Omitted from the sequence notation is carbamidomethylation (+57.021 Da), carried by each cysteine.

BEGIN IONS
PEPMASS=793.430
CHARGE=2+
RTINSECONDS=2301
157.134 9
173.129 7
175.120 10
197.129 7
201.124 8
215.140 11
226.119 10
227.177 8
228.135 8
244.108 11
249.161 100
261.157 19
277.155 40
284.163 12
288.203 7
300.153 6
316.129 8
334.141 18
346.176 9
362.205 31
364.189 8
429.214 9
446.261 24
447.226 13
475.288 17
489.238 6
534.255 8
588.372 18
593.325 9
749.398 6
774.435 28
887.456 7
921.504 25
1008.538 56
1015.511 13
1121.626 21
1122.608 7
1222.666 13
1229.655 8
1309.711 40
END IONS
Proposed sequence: IYSTLSFGELLTNK
Estimated probability: 0.99
Other candidates: none in contention
Modifications: none
Formula: C73H116N16O23
Calculated monoisotopic mass: 1584.8399 Da
Intensity explained: 75%
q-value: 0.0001
Neutral mass: 1584.845 Da
Ion assignments: 261.16 (y2+ +NK), 362.21 (y3+ +T), 475.29 (y4+ +L), 588.37 (y5+ +L), 774.44 (y7+ +GE), 921.50 (y8+ +F), 1008.54 (y9+ +S), 1121.63 (y10+ +L), 1222.67 (y11+ +T), 1309.71 (y12+ +S), 277.16 (b2+ +IY), 364.19 (b3+ +S), 346.18 (b3-H2O+), 447.23 (b4-H2O+), 249.16 (a2+), 173.13 (internal LS-CO), 197.13 (internal TL-H2O), 201.12 (internal LS), 215.14 (internal TL), 227.18 (internal LL), 316.13 (internal FGE-H2O), 334.14 (internal FGE)

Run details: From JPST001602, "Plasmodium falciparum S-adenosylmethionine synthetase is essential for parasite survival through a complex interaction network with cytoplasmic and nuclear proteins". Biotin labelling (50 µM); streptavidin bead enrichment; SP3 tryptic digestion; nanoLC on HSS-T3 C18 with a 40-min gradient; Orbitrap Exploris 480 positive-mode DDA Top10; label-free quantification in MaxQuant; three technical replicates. Recorded for this sample: organism: Plasmodium falciparum; strain: NF54; extract: streptavidin pull-down of biotinylated proteins; method: nanoLC-MS/MS Orbitrap Exploris 480 DDA positive mode. Enzyme used for proteolysis: trypsin. Ion dissociation was performed by HCD.